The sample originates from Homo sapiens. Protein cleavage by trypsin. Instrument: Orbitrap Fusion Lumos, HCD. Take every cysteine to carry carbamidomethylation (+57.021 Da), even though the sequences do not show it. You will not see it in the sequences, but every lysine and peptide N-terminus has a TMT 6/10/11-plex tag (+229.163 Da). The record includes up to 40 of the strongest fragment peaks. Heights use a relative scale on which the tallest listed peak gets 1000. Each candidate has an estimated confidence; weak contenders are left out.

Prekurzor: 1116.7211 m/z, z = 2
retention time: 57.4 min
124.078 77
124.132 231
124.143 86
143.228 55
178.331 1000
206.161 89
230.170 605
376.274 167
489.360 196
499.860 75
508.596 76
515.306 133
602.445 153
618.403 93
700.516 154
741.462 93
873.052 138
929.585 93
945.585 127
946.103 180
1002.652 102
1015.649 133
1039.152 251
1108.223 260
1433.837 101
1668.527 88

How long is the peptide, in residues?
11 residues long.

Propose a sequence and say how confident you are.
LKVSELKEELK
Conf.: 0.99
Not ruled out: none in contention

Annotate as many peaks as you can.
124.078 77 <?>
124.132 231 <?>
124.143 86 <?>
143.228 55 <?>
178.331 1000 <?>
206.161 89 <?>
230.170 605 <cleaved tag>
376.274 167 <y1>
489.360 196 <y2>
499.860 75 <?>
508.596 76 <?>
515.306 133 <?>
602.445 153 <?>
618.403 93 <y3>
700.516 154 <b2>
741.462 93 <?>
873.052 138 <?>
929.585 93 <?>
945.585 127 <y10 2+>
946.103 180 <?>
1002.652 102 <?>
1015.649 133 <b5>
1039.152 251 <?>
1108.223 260 <precursor-NH3 2+>
1433.837 101 <y8>
1668.527 88 <?>

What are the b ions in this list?
b2 and b5.